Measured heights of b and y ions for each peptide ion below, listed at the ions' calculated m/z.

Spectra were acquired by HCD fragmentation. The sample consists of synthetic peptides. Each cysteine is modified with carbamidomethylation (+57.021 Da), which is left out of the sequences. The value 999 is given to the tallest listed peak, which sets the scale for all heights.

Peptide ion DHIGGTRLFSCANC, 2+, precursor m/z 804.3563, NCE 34
179.048 160 y1
253.093 999 b2
293.091 70 y2
364.129 20 y3
366.177 180 b3
423.199 20 b4
622.796 30 b11^2
658.314 20 b12^2
737.369 20 b7
997.521 20 b9
1084.553 10 b10
1128.492 10 y9
1185.514 30 y10
1242.535 260 y11
1244.584 20 b11
1315.621 20 b12
1355.620 150 y12
1429.664 10 b13

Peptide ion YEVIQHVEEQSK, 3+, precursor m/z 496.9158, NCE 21
293.113 350 b2
385.695 20 b6^2
392.182 40 b3
428.712 30 y7^2
491.246 110 y4
492.741 70 y8^2
549.283 210 y9^2
598.817 999 y10^2
620.289 30 y5
663.338 220 y11^2
719.357 20 y6
856.416 20 y7

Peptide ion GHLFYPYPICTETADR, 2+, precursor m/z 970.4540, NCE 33
175.119 130 y1
195.088 729 b2
308.172 869 b3
361.183 10 y3
455.240 360 b4
462.231 50 y4
531.748 20 y9^2
618.303 260 b5
692.321 10 y6
715.356 20 b6
743.338 20 y12^2
852.352 30 y7
878.420 20 b7
1062.488 230 y9
1225.552 60 y10
1322.604 999 y11
1485.668 230 y12
1632.736 150 y13
1745.820 70 y14

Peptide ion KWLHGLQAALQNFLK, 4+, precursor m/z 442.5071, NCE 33
147.113 250 y1
260.197 250 y2
261.158 10 y4^2
283.166 20 b4^2
311.677 60 b5^2
312.180 10 b8^3
325.187 20 y5^2
368.219 170 b6^2
381.729 20 y6^2
407.265 160 y3
428.266 20 b3
432.248 789 b7^2
467.767 999 b8^2
503.285 410 b9^2
521.308 400 y4
559.827 50 b10^2
565.325 90 b4
622.346 60 b5
649.367 310 y5
735.430 180 b6
762.451 220 y6
863.489 90 b7
934.526 80 b8
1005.563 110 b9

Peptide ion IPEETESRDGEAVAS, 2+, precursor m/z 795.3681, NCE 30
106.050 47 y1
177.087 297 y2
211.144 156 b2
276.155 62 y3
340.187 94 b3
469.229 109 b4
622.276 312 b11^2
657.794 999 b12^2
707.328 578 b13^2
738.826 624 y14^2
742.847 297 b14^2
804.385 62 y8
891.417 203 y9
1020.459 172 y10
1121.507 265 y11
1243.544 125 b11
1250.550 281 y12
1314.581 281 b12
1379.592 343 y13
1413.649 109 b13
1476.645 219 y14

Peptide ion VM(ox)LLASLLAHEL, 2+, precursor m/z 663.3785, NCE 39
132.102 20 y1
247.111 999 b2
360.195 380 b3
398.203 569 y3
469.241 210 y4
473.279 20 b4
582.325 100 y5
695.409 30 y6
782.441 80 y7
853.478 130 y8
966.562 90 y9
1079.646 80 y10

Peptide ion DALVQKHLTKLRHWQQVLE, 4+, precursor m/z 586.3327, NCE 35
148.060 999 y1
187.071 220 b2
261.145 360 y2
300.155 250 b3
396.722 20 b7^2
399.224 80 b4
453.264 20 b8^2
503.788 20 b9^2
514.307 50 b13^3
527.282 20 b5
567.835 10 b10^2
576.334 40 b14^3
619.020 330 b15^3
624.377 20 b11^2
655.377 10 b6
661.706 709 b16^3
694.729 150 b17^3
732.424 20 b18^3
770.957 50 b13^2
863.997 40 b14^2
928.026 110 b15^2
992.055 100 b16^2
1041.590 30 b17^2

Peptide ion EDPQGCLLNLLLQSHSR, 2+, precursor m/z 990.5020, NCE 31
175.119 110 y1
245.077 50 b2
262.151 120 y2
399.210 170 y3
470.188 50 b4
486.242 330 y4
527.210 70 b5
614.300 390 y5
687.240 110 b6
727.385 480 y6
755.912 80 y13^2
800.324 150 b7
819.941 50 y14^2
840.469 519 y7
868.467 999 y15^2
913.408 110 b8
925.981 30 y16^2
953.553 280 y8
1027.451 30 b9
1067.596 739 y9
1140.535 50 b10
1180.680 509 y10
1253.620 30 b11
1293.764 290 y11
1453.794 190 y12
1510.816 450 y13
1638.874 60 y14

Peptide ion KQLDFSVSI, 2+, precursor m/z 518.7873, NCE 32
132.102 470 y1
219.134 999 y2
257.161 40 b2
318.202 20 y3
360.190 20 b6^2
370.245 70 b3
453.240 30 b8^2
485.272 110 b4
632.340 130 b5
719.372 350 b6
818.441 340 b7
905.473 90 b8

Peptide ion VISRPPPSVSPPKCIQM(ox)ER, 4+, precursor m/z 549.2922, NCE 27
213.160 110 b2
228.650 10 b4^2
277.176 50 b5^2
325.703 50 b6^2
374.229 20 b7^2
392.195 50 y9^3
417.745 30 b8^2
421.206 20 y10^3
456.293 50 b4
467.279 20 b9^2
510.795 20 b10^2
539.263 90 y8^2
547.941 10 y14^3
579.255 20 y4
580.292 30 y15^3
587.789 330 y9^2
631.305 270 y10^2
661.336 999 y17^3
680.839 40 y11^2
692.340 20 y5
699.031 230 y18^3
724.355 90 y12^2
772.882 70 y13^2
834.483 80 b8
852.370 20 y6
869.934 20 y15^2
933.552 30 b9
1020.584 10 b10
1077.518 20 y8

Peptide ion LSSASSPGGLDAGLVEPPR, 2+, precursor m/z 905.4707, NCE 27
175.119 10 y1
201.123 30 b2
272.172 10 y2
288.155 20 b3
359.193 40 b4
369.224 380 y3
446.225 30 b5
498.267 120 y4
533.257 50 b6
597.336 60 y5
639.346 350 y13^2
682.862 110 y14^2
710.420 20 y6
726.378 20 y15^2
767.441 100 y7
805.413 20 y17^2
838.478 120 y8
857.436 10 b10
953.505 120 y9
972.463 10 b11
1066.589 40 y10
1123.611 60 y11
1180.632 100 y12
1213.606 10 b14
1277.685 999 y13
1312.674 20 b15
1364.717 180 y14
1441.717 50 b16
1451.749 130 y15
1522.786 10 y16
1609.818 10 y17

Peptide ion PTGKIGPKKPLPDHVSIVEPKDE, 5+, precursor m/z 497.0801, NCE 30
148.060 30 y1
199.108 50 b2
244.621 160 y4^2
263.087 30 y2
358.677 10 y6^2
373.241 90 b11^3
384.224 30 b4
390.242 20 b8^2
391.182 140 y3
454.290 120 b9^2
488.235 999 y4
489.621 320 b14^3
497.308 30 b5
522.644 310 b15^3
551.654 869 b16^3
554.330 10 b6
559.358 50 b11^2
576.798 10 y10^2
589.349 180 b17^3
617.278 140 y5
622.372 60 b18^3
665.398 30 b13^2
682.838 20 y12^2
716.346 90 y6
733.928 40 b14^2
779.477 40 b8
783.462 30 b15^2
826.978 90 b16^2
829.430 20 y7
883.520 50 b17^2
907.572 20 b9
916.462 20 y8